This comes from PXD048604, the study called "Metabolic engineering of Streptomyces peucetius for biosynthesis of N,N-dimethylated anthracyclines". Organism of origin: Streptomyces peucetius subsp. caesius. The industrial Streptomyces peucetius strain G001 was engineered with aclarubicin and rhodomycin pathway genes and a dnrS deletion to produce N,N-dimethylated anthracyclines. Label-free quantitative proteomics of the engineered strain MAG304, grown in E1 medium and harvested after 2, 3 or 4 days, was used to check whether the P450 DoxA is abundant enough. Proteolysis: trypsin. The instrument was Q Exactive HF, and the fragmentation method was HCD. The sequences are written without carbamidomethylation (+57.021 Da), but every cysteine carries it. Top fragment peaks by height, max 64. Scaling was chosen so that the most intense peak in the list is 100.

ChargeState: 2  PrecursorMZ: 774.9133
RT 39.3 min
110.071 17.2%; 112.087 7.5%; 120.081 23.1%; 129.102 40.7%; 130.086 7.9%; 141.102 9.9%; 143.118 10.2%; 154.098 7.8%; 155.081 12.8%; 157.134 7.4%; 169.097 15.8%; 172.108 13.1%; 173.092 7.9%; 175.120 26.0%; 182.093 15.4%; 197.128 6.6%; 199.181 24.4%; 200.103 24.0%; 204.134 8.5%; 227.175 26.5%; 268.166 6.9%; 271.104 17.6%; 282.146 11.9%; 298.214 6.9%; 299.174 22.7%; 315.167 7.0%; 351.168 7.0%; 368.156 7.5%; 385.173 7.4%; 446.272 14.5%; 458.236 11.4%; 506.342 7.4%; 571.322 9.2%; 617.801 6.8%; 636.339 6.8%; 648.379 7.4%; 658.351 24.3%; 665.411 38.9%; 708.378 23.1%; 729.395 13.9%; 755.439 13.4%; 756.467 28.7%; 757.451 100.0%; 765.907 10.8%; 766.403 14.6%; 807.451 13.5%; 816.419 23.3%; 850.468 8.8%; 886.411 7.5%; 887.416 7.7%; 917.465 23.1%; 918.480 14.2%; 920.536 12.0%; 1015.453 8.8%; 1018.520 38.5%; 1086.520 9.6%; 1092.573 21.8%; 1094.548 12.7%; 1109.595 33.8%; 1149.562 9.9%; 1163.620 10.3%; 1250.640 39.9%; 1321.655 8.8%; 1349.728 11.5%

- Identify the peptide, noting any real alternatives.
    QAVSAGDIVHLRPAD (99%)

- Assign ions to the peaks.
  1250.640 y12
1018.520 y9-NH3
200.103 b2
708.378 y6
299.174 b3
1092.573 y10
110.071 Imm-H
182.093 b2-H2O
766.403 precursor-NH3^2+
807.451 y7
172.108 a2
920.536 y8
282.146 b3-NH3
1349.728 y13
458.236 y4
765.907 precursor-H2O^2+
1163.620 y11
571.322 y5
112.087 Imm-R-NH3
315.167 internal VSAG
Another precursor seems to contribute: LLATMTTSAPDAVTR [z=2] - y1 175.120, b2 227.175, b3 298.214, y4 446.272, y6 658.351, y7 729.395, y8 816.419, y9 917.465, y11 1149.562